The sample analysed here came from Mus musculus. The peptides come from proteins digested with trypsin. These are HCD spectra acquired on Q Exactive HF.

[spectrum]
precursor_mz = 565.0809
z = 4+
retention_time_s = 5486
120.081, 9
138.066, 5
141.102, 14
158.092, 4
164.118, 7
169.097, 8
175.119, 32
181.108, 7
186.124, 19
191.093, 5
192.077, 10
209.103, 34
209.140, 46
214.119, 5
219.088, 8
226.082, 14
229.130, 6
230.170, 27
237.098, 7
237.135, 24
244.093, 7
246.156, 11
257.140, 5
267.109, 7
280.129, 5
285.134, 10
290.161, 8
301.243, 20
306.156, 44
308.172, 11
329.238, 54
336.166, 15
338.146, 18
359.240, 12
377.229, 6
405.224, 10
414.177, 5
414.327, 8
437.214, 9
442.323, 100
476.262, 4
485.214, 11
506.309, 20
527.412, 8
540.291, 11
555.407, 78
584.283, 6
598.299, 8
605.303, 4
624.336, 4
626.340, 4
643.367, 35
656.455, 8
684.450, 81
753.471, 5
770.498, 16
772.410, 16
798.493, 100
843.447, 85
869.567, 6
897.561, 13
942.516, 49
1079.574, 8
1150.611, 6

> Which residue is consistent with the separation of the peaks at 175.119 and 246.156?
The step is 71.037; alanine (A) has residue mass 71.037 and matches it.

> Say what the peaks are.
- y1, 175.119
- y2, 246.156
- y3, 359.240
- y4, 506.309
- y5, 643.367
- y6, 772.410
- y7, 843.447
- y8, 942.516
- y9, 1079.574
- y9(2+), 540.291
- y10, 1150.611
- y11(2+), 624.336
- b1, 329.238
- b2, 442.323
- b3, 555.407
- b4, 684.450
- b5, 798.493
- b6, 897.561
- y1-NH3, 158.092
- y2-NH3, 229.130
- y5-NH3, 626.340
- a1, 301.243
- a2, 414.327
- a3, 527.412
- a4, 656.455
- a5, 770.498
- a6, 869.567
- int(PA-CO), 141.102
- int(PA), 169.097
- int(AH-CO), 181.108
- int(NV-CO), 186.124
- int(AH), 209.103
- int(HV-CO), 209.140
- int(NV), 214.119
- int(EN-H2O), 226.082
- int(HV), 237.135
- int(EN), 244.093
- int(HF-CO), 257.140
- int(EH), 267.109
- int(HF), 285.134
- int(PAH), 306.156
- int(AHV), 308.172
- int(AEH), 338.146
- int(PAHV), 405.224
- int(EHF), 414.177
- int(HVAE), 437.214
- int(PAHVA), 476.262
- int(AEHF), 485.214
- int(PAHVAE), 605.303
- immonium F, 120.081
- tag ion, 230.170

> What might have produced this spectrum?
(+229.16)-VLLENVLPAHVAEHFLAR (99%)

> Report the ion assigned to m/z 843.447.
The ion y7 accounts for m/z 843.447: the last 7 residues (AEHFLAR), charge 1+.

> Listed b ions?
b1, b2, b3, b4, b5 and b6.

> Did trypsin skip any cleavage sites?
No, none.

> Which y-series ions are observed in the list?
y1, y2, y3, y4, y5, y6, y7, y8, y9, y10 and y11.